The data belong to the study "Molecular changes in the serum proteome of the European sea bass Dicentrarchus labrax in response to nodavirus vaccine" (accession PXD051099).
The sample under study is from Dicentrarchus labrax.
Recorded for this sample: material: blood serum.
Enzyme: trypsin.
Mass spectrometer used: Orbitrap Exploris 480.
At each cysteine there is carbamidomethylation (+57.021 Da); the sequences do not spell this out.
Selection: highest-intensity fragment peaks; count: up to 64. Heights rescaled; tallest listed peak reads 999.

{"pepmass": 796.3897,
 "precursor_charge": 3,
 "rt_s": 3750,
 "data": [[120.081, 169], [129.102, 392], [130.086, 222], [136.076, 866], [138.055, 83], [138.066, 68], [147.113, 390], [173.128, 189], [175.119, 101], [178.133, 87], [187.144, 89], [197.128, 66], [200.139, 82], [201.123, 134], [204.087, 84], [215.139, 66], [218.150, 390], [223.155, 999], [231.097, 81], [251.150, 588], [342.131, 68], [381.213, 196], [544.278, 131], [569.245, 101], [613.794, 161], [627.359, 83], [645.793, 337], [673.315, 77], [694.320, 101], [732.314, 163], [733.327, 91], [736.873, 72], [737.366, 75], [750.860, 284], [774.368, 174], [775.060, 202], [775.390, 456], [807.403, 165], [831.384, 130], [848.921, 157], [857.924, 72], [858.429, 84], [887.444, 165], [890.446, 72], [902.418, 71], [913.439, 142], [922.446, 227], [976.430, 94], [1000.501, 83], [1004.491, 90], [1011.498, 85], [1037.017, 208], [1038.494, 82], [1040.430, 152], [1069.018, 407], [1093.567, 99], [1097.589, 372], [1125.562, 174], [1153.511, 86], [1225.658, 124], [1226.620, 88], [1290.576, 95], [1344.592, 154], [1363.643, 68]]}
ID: HIDEYRTLM(ox)DPIITEYYAK [very strong, 99%]
Modifications: oxidation on M9
Bond coverage: 13 of 18
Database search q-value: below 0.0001
Stretches of unproven order: E4-T7, L8-D10
Peak annotations:
  129.102 y_1-18
  130.086 y_1-17
  136.076 Y immonium
  147.113 y_1
  187.144 int(TL-28)
  197.128 int(TL-18)
  200.139 y_2-18
  201.123 y_2-17
  215.139 int(TL)
  218.150 y_2
  223.155 a_2
  231.097 int(TE)
  251.150 b_2
  381.213 y_3
  544.278 y_4
  645.793 b_10^2+
  673.315 y_5
  694.320 b_11^2+
  736.873 y_12^2+
  750.860 b_12^2+
  774.368 y_6
  775.060 precursor-64^3+
  775.390 precursor-64^3+ M+1
  807.403 b_13^2+
  848.921 b_14-18^2+
  857.924 b_14^2+
  858.429 b_14^2+ M+1
  887.444 y_7
  913.439 b_15-18^2+
  922.446 b_15^2+
  1011.498 y_16^2+
  1037.017 y_17-64^2+
  1069.018 y_17^2+
  1097.589 y_9
  1125.562 y_18^2+
  1290.576 b_10